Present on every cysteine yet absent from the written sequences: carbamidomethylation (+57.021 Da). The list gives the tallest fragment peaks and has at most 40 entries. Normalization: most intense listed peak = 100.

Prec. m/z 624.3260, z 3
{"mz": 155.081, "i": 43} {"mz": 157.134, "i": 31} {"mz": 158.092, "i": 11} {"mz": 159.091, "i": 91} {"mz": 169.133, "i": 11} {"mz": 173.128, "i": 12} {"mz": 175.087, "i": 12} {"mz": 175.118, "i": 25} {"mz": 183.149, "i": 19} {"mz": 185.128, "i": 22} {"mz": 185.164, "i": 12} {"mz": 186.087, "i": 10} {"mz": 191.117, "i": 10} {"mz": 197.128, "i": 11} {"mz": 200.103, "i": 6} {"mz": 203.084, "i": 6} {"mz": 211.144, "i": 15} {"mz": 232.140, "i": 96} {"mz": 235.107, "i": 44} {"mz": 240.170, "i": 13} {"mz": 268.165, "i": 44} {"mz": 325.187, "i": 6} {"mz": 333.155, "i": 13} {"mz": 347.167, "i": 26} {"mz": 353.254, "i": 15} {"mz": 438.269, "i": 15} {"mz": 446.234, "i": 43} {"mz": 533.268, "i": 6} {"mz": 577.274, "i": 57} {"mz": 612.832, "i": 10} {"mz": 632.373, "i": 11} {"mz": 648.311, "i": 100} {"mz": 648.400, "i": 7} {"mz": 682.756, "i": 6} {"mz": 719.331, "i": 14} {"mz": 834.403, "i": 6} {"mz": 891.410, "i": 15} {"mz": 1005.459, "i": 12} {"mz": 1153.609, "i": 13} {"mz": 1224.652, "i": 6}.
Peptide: GPLLGPLFANGWAMVDGR
Posterior probability: 99%
PTMs: none
Molecular formula: C86H131N23O22S
Monoisotopic mass: 1869.9560 Da
Mass error: +0.1 ppm
Matched intensity: 71%
Backbone bonds with an ion: 12 of 17
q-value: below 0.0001
Protein: Putative pterin-4-alpha-carbinolamine dehydratase (SPO3733, Q5LM31)
Location: 11-28
Species: Ruegeria pomeroyi
Peak identities: 155.081 [b2], 158.092 [y1-NH3], 159.091 [imm(W)], 175.118 [y1], 183.149 [int(PL-CO)], 186.087 [int(AN)], 203.084 [int(AM)], 211.144 [int(PL)], 232.140 [y2], 240.170 [a3], 268.165 [b3], 333.155 [int(FAN)], 347.167 [y3], 438.269 [b5], 446.234 [y4], 577.274 [y5], 648.311 [y6], 648.400 [b7], 891.410 [y8], 1005.459 [y9]

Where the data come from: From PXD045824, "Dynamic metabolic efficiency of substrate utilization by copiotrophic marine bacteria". Organisms in this study: Alteromonas macleodii and Ruegeria pomeroyi DSS-3. The sample: strain: DSS-3; material: cells; medium: glucose + acetate. Proteolysis: trypsin. Spectra from Orbitrap Fusion.